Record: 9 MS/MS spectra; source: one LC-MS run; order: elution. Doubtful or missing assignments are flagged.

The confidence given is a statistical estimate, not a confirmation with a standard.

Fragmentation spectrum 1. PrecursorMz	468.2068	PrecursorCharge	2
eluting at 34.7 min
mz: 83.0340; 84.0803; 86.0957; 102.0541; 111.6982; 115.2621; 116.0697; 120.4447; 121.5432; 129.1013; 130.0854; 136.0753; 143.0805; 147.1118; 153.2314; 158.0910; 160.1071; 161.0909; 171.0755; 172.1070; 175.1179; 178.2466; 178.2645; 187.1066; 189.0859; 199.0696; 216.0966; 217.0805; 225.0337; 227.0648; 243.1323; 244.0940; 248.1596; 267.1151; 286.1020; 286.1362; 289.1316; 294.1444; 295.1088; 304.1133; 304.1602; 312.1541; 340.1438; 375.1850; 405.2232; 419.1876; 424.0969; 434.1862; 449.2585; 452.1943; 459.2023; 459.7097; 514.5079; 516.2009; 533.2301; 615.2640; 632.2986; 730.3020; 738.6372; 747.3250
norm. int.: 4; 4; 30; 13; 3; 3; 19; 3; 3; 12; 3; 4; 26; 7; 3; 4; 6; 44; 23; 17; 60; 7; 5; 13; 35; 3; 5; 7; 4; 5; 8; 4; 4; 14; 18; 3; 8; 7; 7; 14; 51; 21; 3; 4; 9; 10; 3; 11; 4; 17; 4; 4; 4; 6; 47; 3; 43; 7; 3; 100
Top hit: STDVNDER
Posterior probability: 99%
Calculated monoisotopic mass: 934.3992 Da | Backbone bonds with an ion: 6 of 7
Fragment matches:
imm. E	102.0541
y1-NH3	158.0910
a2	161.0909
b2-H2O	171.0755
y1	175.1179
b2	189.0859
internal TD-H2O	199.0696
internal TD	217.0805
y4^2	267.1151
b3-H2O	286.1020
b3	304.1133
y2	304.1602
y3	419.1876
p-H2O^2	459.2023
y4-NH3	516.2009
y4	533.2301
y5	632.2986
y6-NH3	730.3020
y6	747.3250

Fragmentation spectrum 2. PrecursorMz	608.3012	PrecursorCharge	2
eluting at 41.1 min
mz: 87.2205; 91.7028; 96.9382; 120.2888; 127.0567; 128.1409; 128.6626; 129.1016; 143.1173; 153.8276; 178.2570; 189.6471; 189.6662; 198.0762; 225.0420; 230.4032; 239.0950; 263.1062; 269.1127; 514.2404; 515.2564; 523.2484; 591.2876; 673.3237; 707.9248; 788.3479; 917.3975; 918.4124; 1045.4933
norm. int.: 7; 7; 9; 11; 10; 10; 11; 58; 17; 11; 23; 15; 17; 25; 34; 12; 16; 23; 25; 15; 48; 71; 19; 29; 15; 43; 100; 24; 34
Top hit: GIKEDGTPGGER
Posterior probability: 90%
Calculated monoisotopic mass: 1214.5891 Da | Backbone bonds with an ion: 5 of 11
Fragment matches:
a2	143.1173
y10-H2O^2	514.2404
y5	515.2564
y10^2	523.2484
y7	673.3237
y8	788.3479
y9	917.3975
y10	1045.4933

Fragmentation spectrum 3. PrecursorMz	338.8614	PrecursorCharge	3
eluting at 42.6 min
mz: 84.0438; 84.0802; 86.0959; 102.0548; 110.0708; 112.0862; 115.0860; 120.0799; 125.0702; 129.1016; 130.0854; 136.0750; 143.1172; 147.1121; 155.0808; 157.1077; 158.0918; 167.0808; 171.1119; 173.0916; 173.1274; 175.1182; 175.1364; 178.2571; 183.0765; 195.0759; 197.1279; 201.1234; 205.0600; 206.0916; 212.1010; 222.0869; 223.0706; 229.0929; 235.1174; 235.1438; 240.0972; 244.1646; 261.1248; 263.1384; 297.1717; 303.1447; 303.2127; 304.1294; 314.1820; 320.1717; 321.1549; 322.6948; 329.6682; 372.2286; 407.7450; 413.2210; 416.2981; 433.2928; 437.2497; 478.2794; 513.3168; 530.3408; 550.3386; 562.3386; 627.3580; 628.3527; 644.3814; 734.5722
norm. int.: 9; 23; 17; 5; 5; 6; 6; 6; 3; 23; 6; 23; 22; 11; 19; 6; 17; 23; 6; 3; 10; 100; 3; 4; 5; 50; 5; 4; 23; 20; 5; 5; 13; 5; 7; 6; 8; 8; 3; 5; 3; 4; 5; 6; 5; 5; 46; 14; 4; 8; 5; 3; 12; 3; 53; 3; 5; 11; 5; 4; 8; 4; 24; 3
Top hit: EAAVNNLKR
Posterior probability: 99%
Calculated monoisotopic mass: 1013.5618 Da | Backbone bonds with an ion: 7 of 8
Fragment matches:
imm. E-H2O	84.0438
imm. K-NH3	84.0802
imm. L/I	86.0959
a1	102.0548
imm. R-NH3	112.0862
y1-H2O	157.1077
y1-NH3	158.0918
a2	173.0916
y1	175.1182
b2-H2O	183.0765
y2	303.2127
y5-NH3^2	314.1820
y5^2	322.6948
y6^2	372.2286
y7^2	407.7450
y3	416.2981
y4-NH3	513.3168
y4	530.3408
y5-NH3	627.3580
y5	644.3814

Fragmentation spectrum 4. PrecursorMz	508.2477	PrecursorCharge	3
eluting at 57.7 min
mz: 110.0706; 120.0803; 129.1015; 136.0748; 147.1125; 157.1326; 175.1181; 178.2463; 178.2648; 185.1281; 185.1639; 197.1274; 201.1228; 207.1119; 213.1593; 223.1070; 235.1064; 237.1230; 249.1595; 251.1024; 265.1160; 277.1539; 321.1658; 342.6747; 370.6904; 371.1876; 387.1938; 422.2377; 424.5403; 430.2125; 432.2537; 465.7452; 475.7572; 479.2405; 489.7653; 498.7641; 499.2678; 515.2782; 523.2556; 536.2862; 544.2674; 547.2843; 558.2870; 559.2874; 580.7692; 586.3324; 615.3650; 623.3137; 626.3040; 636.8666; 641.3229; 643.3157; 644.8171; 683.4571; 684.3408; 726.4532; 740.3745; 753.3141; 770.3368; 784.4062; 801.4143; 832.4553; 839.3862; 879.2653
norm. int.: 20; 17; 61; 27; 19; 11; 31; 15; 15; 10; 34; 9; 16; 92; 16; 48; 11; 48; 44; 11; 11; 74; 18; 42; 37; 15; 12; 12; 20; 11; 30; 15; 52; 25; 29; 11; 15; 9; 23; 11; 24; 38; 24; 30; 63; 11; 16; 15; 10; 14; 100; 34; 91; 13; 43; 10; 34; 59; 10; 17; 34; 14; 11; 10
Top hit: SFKDDFVHDKER
Posterior probability: 99%
Calculated monoisotopic mass: 1521.7212 Da | Backbone bonds with an ion: 8 of 11
Fragment matches:
imm. H	110.0706
imm. F	120.0803
y1	175.1181
a2	207.1119
b2	235.1064
y5^2	342.6747
y10^3	430.2125
y3	432.2537
y7^2	465.7452
y8^2	523.2556
y4	547.2843
y9^2	580.7692
y10^2	644.8171
y5	684.3408
b7	839.3862

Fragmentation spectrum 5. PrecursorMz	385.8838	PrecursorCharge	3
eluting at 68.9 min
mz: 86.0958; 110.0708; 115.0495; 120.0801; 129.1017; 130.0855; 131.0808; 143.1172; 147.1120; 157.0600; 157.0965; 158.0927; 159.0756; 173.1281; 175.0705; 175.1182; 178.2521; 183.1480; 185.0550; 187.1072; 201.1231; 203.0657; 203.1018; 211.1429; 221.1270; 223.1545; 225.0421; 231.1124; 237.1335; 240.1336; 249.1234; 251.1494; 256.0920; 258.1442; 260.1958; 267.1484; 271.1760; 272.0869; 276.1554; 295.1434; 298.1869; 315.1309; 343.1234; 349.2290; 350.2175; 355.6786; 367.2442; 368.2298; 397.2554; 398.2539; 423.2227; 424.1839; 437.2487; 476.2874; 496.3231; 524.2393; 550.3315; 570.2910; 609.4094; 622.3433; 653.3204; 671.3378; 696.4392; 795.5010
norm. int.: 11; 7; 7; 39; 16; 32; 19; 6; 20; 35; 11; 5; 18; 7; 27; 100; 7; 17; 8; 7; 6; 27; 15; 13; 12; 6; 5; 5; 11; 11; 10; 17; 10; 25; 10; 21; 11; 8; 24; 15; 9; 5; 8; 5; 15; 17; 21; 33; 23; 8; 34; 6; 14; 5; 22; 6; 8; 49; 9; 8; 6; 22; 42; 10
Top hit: SDSAVSIVHLK
Posterior probability: 99%
Calculated monoisotopic mass: 1154.6295 Da | Backbone bonds with an ion: 8 of 10
Fragment matches:
imm. L/I	86.0958
imm. H	110.0708
y1-H2O	129.1017
y1-NH3	130.0855
y1	147.1120
a2	175.0705
b2-H2O	185.0550
b2	203.0657
internal SAV-H2O	240.1336
internal SAV	258.1442
y2	260.1958
b3-H2O	272.0869
b4-H2O	343.1234
internal IVH	350.2175
y3	397.2554
y7^2	398.2539
internal SIVH	437.2487
y4	496.3231
y5	609.4094
y6	696.4392
y7	795.5010

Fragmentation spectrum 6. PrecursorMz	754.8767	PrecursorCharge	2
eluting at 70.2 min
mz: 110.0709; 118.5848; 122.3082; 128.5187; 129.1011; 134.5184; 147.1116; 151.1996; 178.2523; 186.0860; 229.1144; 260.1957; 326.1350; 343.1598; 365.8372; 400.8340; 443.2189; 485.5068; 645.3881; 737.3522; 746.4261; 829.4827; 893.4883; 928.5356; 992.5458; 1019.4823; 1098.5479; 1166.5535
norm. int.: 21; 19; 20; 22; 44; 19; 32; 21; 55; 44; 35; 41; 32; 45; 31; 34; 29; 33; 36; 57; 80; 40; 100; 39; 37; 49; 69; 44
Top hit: LDNC[+71.0371]VM[+15.9949]TSQGILK
Posterior probability: 90%
Fragment matches:
y1-H2O	129.1011
y1	147.1116
b2	229.1144
y2	260.1957
b3-NH3	326.1350
b3	343.1598
y6	645.3881
y7	746.4261
y8	893.4883
y9-CH4SO	928.5356
y9	992.5458

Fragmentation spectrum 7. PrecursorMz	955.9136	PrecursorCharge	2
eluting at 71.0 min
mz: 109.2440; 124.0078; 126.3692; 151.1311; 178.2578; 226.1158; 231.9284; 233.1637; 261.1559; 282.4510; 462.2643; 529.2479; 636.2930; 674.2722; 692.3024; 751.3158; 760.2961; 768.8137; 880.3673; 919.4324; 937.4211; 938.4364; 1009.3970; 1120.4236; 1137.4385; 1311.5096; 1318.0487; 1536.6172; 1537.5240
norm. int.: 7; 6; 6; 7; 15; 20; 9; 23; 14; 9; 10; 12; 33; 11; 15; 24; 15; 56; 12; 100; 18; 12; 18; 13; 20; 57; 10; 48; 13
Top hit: FINPQC[+71.0371]QEEDC[+71.0371]C[+71.0371]IR
Posterior probability: 90%
Fragment matches:
internal PQ	226.1158
a2	233.1637
b2	261.1559
y4	636.2930
y5	751.3158
y11-NH3^2	760.2961
y11^2	768.8137
y6	880.3673
y7	1009.3970
y8-NH3	1120.4236
y9	1311.5096
y11	1536.6172

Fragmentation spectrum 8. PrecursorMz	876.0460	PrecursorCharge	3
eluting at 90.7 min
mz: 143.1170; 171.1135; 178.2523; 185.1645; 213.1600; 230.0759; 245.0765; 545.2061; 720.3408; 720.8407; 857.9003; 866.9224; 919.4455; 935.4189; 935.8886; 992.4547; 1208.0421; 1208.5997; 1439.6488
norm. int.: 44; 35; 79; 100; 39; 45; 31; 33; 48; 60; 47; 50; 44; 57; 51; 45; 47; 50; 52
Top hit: VANDDEIDEADPFHDFNSM[+15.9949]SLTK
Posterior probability: 60%
Runners-up: other (prob. 40%)
Fragment matches:
a2	143.1170
b2	171.1135
y12^2	720.3408
y12^2 iso1	720.8407
y16^2	935.4189
y12	1439.6488

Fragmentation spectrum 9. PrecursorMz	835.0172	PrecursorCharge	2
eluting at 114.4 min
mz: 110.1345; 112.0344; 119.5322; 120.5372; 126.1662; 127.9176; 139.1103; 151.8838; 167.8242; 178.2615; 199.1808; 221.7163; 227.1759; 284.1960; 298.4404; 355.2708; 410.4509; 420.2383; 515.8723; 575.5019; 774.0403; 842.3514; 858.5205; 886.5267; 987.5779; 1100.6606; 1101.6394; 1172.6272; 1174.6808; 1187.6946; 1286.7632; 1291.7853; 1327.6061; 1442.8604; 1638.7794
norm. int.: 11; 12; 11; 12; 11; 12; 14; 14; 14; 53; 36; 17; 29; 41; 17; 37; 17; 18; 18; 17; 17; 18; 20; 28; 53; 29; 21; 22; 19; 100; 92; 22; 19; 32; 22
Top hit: LIGVVSLTDILSVLAR
Posterior probability: 90%
Calculated monoisotopic mass: 1668.0186 Da | Backbone bonds with an ion: 7 of 15
Fragment matches:
a2	199.1808
b2	227.1759
b3	284.1960
y8	886.5267
y9	987.5779
y10	1100.6606
y11	1187.6946
y12	1286.7632
y14	1442.8604

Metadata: Sample conditions: organism: Saccharomyces cerevisiae. The peptides come from proteins digested with trypsin. Fragmentation technique: HCD.